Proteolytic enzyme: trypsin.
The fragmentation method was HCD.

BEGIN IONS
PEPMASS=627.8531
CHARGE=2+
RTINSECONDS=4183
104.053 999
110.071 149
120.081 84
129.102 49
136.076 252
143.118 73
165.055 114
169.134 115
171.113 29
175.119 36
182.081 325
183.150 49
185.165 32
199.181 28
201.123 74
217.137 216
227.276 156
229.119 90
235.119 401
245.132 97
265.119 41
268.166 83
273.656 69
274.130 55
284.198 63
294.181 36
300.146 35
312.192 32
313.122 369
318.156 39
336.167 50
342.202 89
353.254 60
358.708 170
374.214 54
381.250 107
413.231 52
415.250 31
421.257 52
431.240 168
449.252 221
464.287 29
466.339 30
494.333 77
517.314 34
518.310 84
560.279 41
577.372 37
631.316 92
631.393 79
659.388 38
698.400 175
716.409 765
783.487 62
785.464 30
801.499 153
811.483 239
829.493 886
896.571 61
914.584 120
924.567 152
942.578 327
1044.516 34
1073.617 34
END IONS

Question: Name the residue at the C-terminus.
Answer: Y, that is, tyrosine.

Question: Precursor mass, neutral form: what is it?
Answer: With 1.00728 as the proton mass, (m/z − 1.00728) × 2 = 1253.692 Da.

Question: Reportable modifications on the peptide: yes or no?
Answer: No, there is none to report.

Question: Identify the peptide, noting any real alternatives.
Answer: HPTIPIGLLMY
Posterior probability: 0.99
Not ruled out: none in contention

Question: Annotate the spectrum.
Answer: imm M at 104.053, imm H at 110.071, imm Y at 136.076, int IG-CO at 143.118, int IG at 171.113, y1 at 182.081, int LM-CO at 217.137, b2 at 235.119, int LM at 245.132, int PIG at 268.166, b5++ at 273.656, int IGL at 284.198, int PTI-H2O at 294.181, int PTI at 312.192, y2 at 313.122, b3-H2O at 318.156, b3 at 336.167, b7++ at 358.708, int IPIG at 381.250, b8++ at 415.250, a4 at 421.257, b4-H2O at 431.240, b4 at 449.252, int PIGLL at 494.333, a6 at 631.393, b6 at 659.388, b7-H2O at 698.400, b7 at 716.409, a8 at 801.499, b8-H2O at 811.483, b8 at 829.493, a9 at 914.584, b9-H2O at 924.567, b9 at 942.578, b10 at 1073.617